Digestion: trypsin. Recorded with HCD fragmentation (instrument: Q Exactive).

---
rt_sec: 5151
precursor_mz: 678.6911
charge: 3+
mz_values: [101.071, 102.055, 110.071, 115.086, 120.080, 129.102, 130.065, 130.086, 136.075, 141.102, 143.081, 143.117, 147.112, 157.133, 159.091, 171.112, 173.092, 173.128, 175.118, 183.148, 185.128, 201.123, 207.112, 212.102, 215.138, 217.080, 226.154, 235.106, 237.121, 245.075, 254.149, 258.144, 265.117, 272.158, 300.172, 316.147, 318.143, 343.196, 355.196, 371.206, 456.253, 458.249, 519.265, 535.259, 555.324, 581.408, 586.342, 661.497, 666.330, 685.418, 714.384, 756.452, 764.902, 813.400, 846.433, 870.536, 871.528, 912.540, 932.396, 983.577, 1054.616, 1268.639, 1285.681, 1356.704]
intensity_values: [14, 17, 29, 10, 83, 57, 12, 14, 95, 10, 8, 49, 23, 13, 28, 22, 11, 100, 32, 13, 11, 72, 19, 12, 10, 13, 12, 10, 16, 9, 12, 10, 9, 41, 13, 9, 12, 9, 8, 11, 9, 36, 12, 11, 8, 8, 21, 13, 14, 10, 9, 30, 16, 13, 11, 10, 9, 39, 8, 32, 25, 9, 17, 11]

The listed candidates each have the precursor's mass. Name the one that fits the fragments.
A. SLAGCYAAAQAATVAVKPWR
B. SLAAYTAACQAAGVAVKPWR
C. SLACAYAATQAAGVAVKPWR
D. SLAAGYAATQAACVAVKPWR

Final answer: B, SLAAYTAACQAAGVAVKPWR. Matched b and y ion counts: 7 for A, 16 for B, 10 for C and 9 for D.

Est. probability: 0.99
Peaks accounted for:
175.118 y1
458.249 y3
586.342 y4
685.418 y5
756.452 y6
912.540 y8
983.577 y9
1054.616 y10
1285.681 y12
1356.704 y13
714.384 y14^2
764.902 y15^2
846.433 y16^2
201.123 b2
272.158 b3
343.196 b4
1268.639 y12-NH3
254.149 b3-H2O
173.128 a2
115.086 internal AA-CO
143.081 internal AA
143.117 internal VA-CO
157.133 internal LA-CO
171.112 internal VA
173.092 internal TA
185.128 internal LA
207.112 internal AY-CO
226.154 internal KP
235.106 internal AY
237.121 internal YT-CO
265.117 internal YT
101.071 imm(Q)
136.075 imm(Y)
159.091 imm(W)